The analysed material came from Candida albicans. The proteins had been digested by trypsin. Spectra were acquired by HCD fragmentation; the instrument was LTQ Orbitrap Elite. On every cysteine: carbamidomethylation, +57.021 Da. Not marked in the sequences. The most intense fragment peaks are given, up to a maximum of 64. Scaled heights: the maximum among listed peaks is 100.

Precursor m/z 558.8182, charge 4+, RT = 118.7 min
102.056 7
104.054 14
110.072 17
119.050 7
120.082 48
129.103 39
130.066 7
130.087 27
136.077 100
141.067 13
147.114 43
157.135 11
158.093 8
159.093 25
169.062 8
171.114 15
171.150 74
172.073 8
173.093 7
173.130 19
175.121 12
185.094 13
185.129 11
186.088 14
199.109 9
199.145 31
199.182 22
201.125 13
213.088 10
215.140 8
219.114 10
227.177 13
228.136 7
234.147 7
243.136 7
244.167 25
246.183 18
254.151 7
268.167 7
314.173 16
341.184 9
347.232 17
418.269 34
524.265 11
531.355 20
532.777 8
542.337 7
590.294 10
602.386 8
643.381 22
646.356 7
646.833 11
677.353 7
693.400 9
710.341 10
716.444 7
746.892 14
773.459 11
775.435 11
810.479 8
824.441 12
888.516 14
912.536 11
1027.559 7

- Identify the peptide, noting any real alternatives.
  VVDPTTFVRPIYAGNALATVK
Assignment confidence: 99%

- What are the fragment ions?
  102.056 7 ?
104.054 14 ?
110.072 17 ?
119.050 7 ?
120.082 48 F immonium
129.103 39 y1-H2O
130.066 7 ?
130.087 27 y1-NH3
136.077 100 Y immonium
141.067 13 ?
147.114 43 y1
157.135 11 internal-AL-CO
158.093 8 internal-NA-CO
159.093 25 ?
169.062 8 ?
171.114 15 internal-PT-CO
171.150 74 a2
172.073 8 internal-GN
173.093 7 internal-AT
173.130 19 ?
175.121 12 ?
185.094 13 internal-DP-CO
185.129 11 internal-AL
186.088 14 internal-NA
199.109 9 internal-PT
199.145 31 b2
199.182 22 ?
201.125 13 y4-NH3++
213.088 10 internal-DP
215.140 8 ?
219.114 10 ?
227.177 13 ?
228.136 7 ?
234.147 7 ?
243.136 7 ?
244.167 25 ?
246.183 18 y2
254.151 7 ?
268.167 7 ?
314.173 16 b3
341.184 9 ?
347.232 17 y3
418.269 34 y4
524.265 11 ?
531.355 20 y5
532.777 8 ?
542.337 7 ?
590.294 10 ?
602.386 8 y6
643.381 22 ?
646.356 7 ?
646.833 11 ?
677.353 7 ?
693.400 9 ?
710.341 10 ?
716.444 7 ?
746.892 14 ?
773.459 11 y8
775.435 11 ?
810.479 8 y15++
824.441 12 ?
888.516 14 ?
912.536 11 ?
1027.559 7 ?

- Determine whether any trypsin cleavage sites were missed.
  None.

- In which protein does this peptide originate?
  Probable electron transfer flavoprotein subunit alpha (CAALFM_C604560WA, A0A1D8PQF9), residues 135 to 155.

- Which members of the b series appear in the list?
  b2 and b3.

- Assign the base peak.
  Ion Y immonium is the peak at m/z 136.077: the immonium ion of tyrosine.